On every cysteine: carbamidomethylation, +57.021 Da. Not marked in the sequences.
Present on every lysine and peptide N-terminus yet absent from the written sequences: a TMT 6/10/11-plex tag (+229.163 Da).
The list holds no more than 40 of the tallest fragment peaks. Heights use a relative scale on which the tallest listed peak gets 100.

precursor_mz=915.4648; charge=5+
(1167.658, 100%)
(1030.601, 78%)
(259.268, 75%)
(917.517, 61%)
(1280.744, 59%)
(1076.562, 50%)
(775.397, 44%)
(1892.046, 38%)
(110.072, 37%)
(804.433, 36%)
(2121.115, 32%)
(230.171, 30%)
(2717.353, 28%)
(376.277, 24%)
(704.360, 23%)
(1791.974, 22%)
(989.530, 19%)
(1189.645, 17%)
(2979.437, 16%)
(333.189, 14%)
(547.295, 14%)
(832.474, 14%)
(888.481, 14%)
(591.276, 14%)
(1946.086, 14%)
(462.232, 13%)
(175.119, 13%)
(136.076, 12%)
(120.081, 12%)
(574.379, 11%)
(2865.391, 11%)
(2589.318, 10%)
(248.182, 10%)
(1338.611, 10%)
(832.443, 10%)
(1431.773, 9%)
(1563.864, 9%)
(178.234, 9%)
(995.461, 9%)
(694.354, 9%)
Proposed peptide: TTDVTGIIHLPEGVEM(ox)VMPGDNTEM(ox)NVELISTIAIEEGTR
Match confidence: 30%
Alternatives: TTDVTGIIHLPEGVEMVM(ox)PGDNTEM(ox)NVELISTIAIEEGTR (30%); TTDVTGIIHLPEGVEM(ox)VM(ox)PGDNTEMNVELISTIAIEEGTR (30%)
Peak annotations for the leading candidate:
b9: 1167.658
b8: 1030.601
b7: 917.517
b10: 1280.744
y10: 1076.562
y7: 775.397
Imm-H: 110.072
b6: 804.433
cleaved tag: 230.171
y6: 704.360
b15: 1791.974
y9: 989.530
y11: 1189.645
b26-CH4SO: 2979.437
y3: 333.189
b3: 547.295
y8: 888.481
y5: 591.276
y4: 462.232
y1: 175.119
b25-CH4SO: 2865.391
b23-CH4SO: 2589.318
y13: 1431.773
b13: 1563.864

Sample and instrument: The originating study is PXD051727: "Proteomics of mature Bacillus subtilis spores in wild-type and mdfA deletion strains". Taxonomy: Bacillus subtilis PY79. Experimental condition: strain: PY79; material: mature spores; extract: high pH reversed-phase peptide fraction; fraction: 4. Enzyme: trypsin. Instrument | Orbitrap Fusion.